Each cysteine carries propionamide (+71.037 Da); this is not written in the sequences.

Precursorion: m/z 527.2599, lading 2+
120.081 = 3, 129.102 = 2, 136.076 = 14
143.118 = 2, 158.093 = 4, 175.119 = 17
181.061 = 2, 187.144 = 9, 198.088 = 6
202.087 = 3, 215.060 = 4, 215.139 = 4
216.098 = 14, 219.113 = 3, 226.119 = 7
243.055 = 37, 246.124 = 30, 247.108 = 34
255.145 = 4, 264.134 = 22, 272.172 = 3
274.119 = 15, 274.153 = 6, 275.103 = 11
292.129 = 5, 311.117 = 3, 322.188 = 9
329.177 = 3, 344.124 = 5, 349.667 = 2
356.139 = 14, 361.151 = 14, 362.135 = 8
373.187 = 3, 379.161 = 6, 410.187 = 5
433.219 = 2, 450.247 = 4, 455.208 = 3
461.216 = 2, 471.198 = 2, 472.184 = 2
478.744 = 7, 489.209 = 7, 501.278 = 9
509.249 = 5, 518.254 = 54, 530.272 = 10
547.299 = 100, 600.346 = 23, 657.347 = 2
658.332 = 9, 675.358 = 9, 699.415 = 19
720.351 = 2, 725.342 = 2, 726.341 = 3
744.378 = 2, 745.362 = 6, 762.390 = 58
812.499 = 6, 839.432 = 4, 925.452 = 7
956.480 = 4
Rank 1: QYSQPQFR (confidence 0.99)
Modified residues: none; Chemical formula: C47H68N14O14; Calculated monoisotopic mass: 1052.5039 Da; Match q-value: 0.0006; Organism: Homo sapiens; Observed mass: 1052.505 Da
Fragment ions: y(1) (175.119), y(2) (322.188), y(3) (450.247), y(4) (547.299), y(4)(2+) (274.153), y(5) (675.358), y(6) (762.390), y(7) (925.452), b(2) (292.129), b(3) (379.161), y(1)-NH3 (158.093), y(3)-NH3 (433.219), y(4)-NH3 (530.272), y(5)-NH3 (658.332), y(6)-H2O (744.378), y(6)-NH3 (745.362), y(6)-NH3(2+) (373.187), b(2)-H2O (274.119), b(2)-NH3 (275.103), b(3)-H2O (361.151), b(3)-NH3 (362.135), b(4)-H2O (489.209), a(2) (264.134), precursor-H2O(2+) (518.254), SQ-H2O internal (198.088), SQ internal (216.098), QP internal (226.119), imm. F (120.081), imm. Y (136.076)

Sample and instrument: This one is from Homo sapiens. The sample: strain: LX-2; material: cell lysate; treatment: TGF-β1. The sample was digested using trypsin. The fragmentation method was HCD, and the measurements were made on Q Exactive.